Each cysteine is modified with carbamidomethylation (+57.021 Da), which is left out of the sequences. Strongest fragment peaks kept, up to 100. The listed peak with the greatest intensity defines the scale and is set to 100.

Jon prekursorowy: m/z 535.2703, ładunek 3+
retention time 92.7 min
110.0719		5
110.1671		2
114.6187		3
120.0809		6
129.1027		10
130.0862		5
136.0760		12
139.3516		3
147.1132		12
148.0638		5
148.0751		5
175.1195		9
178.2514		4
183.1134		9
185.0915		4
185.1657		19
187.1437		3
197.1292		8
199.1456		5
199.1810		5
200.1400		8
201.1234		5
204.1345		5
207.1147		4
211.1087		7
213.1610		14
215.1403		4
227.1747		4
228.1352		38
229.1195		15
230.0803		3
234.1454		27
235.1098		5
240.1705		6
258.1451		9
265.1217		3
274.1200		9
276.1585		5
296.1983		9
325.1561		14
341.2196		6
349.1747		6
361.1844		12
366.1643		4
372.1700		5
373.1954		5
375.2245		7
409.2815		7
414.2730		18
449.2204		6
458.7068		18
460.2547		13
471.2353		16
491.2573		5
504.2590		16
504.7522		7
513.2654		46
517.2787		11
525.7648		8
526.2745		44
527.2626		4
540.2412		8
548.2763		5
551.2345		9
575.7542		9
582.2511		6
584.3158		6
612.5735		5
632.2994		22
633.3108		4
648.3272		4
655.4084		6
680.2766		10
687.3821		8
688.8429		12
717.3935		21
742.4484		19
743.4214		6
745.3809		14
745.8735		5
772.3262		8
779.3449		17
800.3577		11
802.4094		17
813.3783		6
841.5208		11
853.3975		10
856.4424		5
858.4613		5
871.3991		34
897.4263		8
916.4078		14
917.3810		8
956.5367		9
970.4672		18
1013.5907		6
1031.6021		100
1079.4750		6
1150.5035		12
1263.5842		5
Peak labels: 147.1132: y(1), 234.1454: y(2), 349.1747: y(3), 551.2345: y(5), 680.2766: y(6), 779.3449: y(7), 916.4078: y(8), 458.7068: y(8)^2, 1079.4750: y(9), 540.2412: y(9)^2, 1150.5035: y(10), 575.7542: y(10)^2, 1263.5842: y(11), 632.2994: y(11)^2, 688.8429: y(12)^2, 745.8735: y(13)^2, 228.1352: b(2), 341.2196: b(3), 129.1027: y(1)-H2O, 130.0862: y(1)-NH3, 211.1087: b(2)-NH3, 200.1400: a(2), 802.4094: prec^2, 372.1700: int(AYH), 471.2353: int(AYHV), 110.0719: immonium H, 136.0760: immonium Y
First choice: LNILAYHVESDDSK
Match probability: 99%
Modified residues: none
Elemental formula: C70H110N18O25
Intensity explained: 30%
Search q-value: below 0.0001
Protein's organism: Caenorhabditis elegans
Order taken from the database: S10-D11

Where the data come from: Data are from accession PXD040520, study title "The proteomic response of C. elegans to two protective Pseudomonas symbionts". Sample species: Caenorhabditis elegans. For digestion, trypsin was used. Note that the data were acquired on Orbitrap Fusion Lumos with HCD fragmentation.